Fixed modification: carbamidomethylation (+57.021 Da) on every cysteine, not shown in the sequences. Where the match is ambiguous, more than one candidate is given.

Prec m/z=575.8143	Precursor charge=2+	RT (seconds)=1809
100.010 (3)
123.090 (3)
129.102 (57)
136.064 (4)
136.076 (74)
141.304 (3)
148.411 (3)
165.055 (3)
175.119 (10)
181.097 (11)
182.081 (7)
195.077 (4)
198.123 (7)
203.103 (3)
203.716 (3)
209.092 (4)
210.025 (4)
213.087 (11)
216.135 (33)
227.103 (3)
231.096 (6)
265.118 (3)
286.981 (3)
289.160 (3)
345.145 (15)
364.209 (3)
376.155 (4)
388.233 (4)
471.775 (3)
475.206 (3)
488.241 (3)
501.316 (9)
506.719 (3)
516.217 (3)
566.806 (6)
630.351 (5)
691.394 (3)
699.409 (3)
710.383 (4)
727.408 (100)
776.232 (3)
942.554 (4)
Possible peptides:
#1 (pyro)-QPSKPEIVNR	firm
Formula: C50H83N15O16; Calculated monoisotopic mass: 1149.6142 Da; Intensity explained: 38%; Bonds covered: 7 of 9; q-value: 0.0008; Source protein: CD166 antigen (Alcam, O35112); Measured neutral mass: 1149.614 Da; Residues the ladder does not order: Q1-P2, S3-K4
Fragment matches: 175.119 = y1, 181.097 = a2, 209.092 = b2, 289.160 = y2, 364.209 = y6++, 388.233 = y3, 471.775 = y8++, 501.316 = y4, 566.806 = p-H2O++, 630.351 = y5, 710.383 = y6-NH3, 727.408 = y6, 942.554 = y8

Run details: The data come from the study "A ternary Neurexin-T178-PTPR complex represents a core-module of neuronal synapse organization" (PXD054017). Species listed for the study: Mus musculus and Rattus norvegicus. Experimental condition: genotype: T178B knockdown (shRNA); treatment: affinity purification with anti-PTPRS; method: Q Exactive HF-X, HCD top25. Proteins were cut into peptides with trypsin.